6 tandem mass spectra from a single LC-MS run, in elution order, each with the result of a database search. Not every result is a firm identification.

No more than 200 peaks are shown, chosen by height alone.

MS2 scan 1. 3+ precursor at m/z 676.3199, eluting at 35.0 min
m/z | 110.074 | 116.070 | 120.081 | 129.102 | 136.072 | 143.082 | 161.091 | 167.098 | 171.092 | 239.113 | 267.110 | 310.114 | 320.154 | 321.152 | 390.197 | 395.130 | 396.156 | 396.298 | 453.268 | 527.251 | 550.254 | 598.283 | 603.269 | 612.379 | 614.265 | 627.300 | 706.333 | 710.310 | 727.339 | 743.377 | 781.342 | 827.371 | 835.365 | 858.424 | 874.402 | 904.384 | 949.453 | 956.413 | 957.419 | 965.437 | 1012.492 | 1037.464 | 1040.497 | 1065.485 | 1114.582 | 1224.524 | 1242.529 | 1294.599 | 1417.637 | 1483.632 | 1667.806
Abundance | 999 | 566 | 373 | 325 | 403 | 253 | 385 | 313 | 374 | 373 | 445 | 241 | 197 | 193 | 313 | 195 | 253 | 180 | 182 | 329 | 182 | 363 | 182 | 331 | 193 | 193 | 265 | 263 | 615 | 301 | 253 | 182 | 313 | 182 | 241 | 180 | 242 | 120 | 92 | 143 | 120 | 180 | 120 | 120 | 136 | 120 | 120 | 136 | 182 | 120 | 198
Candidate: STQNLTHEEIFEAHEGGK
Confidence: strong
Calculated mass: 2025.9392 Da; Cleavages seen: 5 of 17; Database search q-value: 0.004; Protein: Malic enzyme (Cgl3007, Q8NLD5); Order not shown by the fragments: S1-I10, E15-K18
Assigned peaks: 110.074 (immonium H) | 120.081 (immonium F) | 129.102 (y1-H2O) | 161.091 (a2) | 390.197 (y4) | 527.251 (y5) | 550.254 (y10-NH3(2+)) | 598.283 (y6) | 627.300 (b6-H2O) | 706.333 (b12-H2O(2+)) | 710.310 (y7-NH3) | 727.339 (y7) | 874.402 (y8)

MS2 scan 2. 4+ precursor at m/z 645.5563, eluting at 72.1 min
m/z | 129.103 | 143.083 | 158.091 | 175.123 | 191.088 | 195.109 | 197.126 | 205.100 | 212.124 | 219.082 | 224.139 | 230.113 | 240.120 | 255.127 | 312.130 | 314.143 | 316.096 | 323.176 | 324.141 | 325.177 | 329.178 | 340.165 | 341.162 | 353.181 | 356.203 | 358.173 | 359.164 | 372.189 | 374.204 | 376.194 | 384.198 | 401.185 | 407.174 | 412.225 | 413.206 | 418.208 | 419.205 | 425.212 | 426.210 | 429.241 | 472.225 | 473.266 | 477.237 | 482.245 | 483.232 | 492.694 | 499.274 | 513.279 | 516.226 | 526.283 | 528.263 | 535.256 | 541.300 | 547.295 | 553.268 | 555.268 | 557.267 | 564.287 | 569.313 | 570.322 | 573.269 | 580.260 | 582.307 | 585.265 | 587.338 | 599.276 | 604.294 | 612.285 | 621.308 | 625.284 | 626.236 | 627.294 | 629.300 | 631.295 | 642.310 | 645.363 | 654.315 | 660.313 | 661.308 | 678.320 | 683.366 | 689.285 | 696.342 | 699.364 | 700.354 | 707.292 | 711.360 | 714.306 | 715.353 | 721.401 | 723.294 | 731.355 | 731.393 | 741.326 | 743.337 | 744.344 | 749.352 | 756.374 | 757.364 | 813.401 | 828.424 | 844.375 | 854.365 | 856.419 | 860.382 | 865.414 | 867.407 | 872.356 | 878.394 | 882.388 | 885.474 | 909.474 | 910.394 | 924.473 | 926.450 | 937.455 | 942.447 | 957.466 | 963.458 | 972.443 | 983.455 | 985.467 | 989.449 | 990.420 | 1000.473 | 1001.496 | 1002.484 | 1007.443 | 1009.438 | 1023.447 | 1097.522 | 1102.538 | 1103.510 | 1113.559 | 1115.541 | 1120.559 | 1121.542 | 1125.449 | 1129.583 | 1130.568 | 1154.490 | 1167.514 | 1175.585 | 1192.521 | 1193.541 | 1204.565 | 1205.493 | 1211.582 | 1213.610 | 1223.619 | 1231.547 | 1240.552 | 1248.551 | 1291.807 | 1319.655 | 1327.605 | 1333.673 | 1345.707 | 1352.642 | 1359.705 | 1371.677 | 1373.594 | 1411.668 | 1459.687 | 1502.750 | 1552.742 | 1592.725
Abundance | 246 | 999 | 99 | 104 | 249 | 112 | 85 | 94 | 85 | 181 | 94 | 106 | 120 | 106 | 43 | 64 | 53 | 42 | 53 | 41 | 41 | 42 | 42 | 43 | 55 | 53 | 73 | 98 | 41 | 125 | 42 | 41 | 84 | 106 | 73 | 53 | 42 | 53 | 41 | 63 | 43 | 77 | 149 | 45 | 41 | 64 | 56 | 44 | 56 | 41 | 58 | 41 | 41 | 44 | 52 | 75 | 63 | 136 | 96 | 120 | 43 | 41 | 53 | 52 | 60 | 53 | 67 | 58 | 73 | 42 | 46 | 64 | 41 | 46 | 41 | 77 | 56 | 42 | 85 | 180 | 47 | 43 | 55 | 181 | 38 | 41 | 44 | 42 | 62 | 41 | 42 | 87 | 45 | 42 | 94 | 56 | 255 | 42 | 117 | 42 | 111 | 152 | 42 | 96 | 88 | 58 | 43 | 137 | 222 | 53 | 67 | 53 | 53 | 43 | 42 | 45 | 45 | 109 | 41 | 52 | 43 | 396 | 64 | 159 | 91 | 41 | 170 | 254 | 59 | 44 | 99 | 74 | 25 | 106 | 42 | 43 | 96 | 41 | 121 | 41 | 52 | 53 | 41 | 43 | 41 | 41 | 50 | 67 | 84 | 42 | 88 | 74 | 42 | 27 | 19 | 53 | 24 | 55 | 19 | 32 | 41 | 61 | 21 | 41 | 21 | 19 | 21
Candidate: SMLDEAREAAEKQIEEANSTSNR
Confidence: strong
Calculated mass: 2578.1929 Da; Cleavages seen: 9 of 22; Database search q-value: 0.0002; Protein: Cell wall synthesis protein Wag31 (Cgl2150, Q8NNN8); Order not shown by the fragments: S1-M2, L3-E5, A6-Q13, N18-S19, S21-R23
Assigned peaks: 158.091 (y1-NH3) | 191.088 (a2) | 219.082 (b2) | 359.164 (y3-NH3) | 376.194 (y3) | 477.237 (y4) | 660.313 (y6-H2O) | 678.320 (y6) | 731.355 (y7-H2O) | 749.352 (y7) | 860.382 (y8-H2O) | 878.394 (y8) | 942.447 (b17-H2O(2+)) | 990.420 (y9-NH3) | 1002.484 (y18(2+)) | 1007.443 (y9) | 1103.510 (y10-NH3) | 1115.541 (y20-H2O(2+)) | 1231.547 (y11-NH3) | 1459.687 (b13)

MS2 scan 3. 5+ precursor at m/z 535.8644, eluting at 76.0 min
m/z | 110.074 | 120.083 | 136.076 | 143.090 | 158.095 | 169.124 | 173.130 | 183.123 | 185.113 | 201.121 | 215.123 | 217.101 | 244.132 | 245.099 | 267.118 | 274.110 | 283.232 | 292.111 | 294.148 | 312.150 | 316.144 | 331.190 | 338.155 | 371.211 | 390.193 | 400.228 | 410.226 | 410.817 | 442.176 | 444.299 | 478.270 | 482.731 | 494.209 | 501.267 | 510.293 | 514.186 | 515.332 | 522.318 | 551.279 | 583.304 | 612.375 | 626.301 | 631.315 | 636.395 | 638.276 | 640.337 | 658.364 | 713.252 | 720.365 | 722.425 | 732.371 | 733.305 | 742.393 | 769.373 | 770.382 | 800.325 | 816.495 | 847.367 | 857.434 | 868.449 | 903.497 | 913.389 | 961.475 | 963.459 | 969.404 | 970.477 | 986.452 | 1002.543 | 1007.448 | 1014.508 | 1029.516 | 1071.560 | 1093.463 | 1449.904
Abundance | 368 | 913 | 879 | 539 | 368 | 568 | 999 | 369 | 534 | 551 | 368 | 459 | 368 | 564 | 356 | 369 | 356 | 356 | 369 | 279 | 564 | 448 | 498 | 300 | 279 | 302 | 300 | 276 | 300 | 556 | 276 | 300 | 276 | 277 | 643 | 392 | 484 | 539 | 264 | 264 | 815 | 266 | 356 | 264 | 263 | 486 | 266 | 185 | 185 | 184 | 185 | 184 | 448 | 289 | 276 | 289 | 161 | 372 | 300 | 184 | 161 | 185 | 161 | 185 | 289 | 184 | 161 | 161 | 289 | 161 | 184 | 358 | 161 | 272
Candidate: SLDAGSDKPVPFASMADEMNPALGVR
Confidence: weak
Assigned peaks: 120.083 (immonium F) | 158.095 (y1-NH3) | 173.130 (a2) | 201.121 (b2) | 316.144 (b3) | 444.299 (y4) | 515.332 (y5) | 551.279 (y10(2+)) | 612.375 (y6) | 970.477 (b10)

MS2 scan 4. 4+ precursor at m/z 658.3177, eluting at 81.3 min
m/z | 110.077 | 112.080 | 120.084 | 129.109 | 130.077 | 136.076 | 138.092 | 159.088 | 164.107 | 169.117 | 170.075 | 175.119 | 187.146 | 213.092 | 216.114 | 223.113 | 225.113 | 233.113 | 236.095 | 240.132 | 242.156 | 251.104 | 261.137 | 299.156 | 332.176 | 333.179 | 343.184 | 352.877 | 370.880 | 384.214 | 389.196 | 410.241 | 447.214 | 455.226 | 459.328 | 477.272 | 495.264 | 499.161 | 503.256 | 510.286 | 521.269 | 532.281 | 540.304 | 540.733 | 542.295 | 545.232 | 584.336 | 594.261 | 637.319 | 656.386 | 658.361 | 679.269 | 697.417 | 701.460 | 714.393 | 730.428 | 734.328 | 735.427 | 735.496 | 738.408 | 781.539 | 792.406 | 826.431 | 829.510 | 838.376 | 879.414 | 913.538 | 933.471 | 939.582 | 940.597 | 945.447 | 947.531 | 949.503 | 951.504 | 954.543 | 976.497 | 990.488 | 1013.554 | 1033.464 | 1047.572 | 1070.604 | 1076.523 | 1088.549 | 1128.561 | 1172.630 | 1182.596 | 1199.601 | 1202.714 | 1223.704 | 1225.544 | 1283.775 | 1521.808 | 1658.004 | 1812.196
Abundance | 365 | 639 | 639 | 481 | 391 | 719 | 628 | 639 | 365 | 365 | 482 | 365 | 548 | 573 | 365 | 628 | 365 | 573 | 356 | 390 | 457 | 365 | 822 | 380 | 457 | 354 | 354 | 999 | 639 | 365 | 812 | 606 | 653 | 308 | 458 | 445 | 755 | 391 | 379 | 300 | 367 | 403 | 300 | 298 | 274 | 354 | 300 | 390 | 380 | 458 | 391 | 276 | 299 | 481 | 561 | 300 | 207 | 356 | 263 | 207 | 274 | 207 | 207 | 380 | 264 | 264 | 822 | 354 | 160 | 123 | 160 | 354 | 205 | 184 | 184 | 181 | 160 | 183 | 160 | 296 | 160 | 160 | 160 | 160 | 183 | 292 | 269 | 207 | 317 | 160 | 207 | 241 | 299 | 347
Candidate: SYAPYADMIWMETGTPDLELAKK
Confidence: weak
Assigned peaks: 136.076 (immonium Y) | 251.104 (b2) | 459.328 (y4) | 701.460 (y6) | 913.538 (y8) | 1172.630 (y11)

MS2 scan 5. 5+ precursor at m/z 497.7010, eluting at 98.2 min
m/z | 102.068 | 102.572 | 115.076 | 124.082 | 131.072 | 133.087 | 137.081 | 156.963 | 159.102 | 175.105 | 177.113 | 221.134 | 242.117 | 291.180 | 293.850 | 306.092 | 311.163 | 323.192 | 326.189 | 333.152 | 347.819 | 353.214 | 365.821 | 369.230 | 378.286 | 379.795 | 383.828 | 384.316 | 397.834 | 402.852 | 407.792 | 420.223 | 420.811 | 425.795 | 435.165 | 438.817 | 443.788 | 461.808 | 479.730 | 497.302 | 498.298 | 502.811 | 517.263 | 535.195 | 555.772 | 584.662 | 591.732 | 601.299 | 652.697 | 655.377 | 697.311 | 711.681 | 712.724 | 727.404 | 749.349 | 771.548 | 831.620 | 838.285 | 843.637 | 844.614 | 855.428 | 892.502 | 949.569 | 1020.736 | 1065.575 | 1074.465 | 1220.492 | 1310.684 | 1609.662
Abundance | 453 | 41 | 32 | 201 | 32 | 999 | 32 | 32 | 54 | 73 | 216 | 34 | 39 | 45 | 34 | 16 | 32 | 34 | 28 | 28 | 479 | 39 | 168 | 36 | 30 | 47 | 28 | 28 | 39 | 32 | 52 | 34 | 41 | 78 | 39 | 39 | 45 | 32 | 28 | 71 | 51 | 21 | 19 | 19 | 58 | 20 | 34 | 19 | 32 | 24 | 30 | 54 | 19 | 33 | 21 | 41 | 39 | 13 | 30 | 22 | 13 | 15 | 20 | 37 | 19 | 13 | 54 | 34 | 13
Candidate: unassigned

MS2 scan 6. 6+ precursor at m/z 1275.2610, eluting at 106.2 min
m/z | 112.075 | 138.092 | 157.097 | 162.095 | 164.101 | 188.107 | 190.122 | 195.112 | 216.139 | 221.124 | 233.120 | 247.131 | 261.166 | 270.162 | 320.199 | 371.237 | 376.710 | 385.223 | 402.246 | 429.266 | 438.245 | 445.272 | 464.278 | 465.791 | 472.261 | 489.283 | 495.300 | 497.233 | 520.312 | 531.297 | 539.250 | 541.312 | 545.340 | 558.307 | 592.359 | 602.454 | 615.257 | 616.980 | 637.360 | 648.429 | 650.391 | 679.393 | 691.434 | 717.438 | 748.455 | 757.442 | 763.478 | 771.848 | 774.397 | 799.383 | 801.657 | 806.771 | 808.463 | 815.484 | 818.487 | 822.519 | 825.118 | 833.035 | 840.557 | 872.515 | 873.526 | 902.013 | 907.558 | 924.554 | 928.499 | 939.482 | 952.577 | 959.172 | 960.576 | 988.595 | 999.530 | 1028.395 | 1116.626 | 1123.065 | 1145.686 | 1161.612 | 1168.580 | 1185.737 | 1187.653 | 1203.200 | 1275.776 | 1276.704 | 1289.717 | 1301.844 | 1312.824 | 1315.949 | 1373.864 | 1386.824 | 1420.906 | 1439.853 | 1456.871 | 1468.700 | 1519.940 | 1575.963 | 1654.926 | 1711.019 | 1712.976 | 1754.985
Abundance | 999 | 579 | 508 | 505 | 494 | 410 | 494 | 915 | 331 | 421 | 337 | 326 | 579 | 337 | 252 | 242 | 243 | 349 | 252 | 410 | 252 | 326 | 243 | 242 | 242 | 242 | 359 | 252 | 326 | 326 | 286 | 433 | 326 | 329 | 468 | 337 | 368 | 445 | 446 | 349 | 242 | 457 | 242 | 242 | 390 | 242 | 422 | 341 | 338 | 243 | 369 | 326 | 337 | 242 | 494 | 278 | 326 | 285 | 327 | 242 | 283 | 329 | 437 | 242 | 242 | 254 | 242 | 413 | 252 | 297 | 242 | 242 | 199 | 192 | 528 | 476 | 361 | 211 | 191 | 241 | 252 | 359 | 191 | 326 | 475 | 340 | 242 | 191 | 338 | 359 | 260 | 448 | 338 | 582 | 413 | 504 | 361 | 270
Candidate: none found

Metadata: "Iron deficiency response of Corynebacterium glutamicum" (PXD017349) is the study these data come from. Material from Corynebacterium glutamicum ATCC 13032 was analysed. The sample: strain: ATCC 13032; genotype: wild type; material: cells; medium: glucose minimal medium; time: late exponential phase; treatment: regular iron; dose: 36 µM iron. The peptides come from proteins digested with trypsin. MS used: TripleTOF 6600.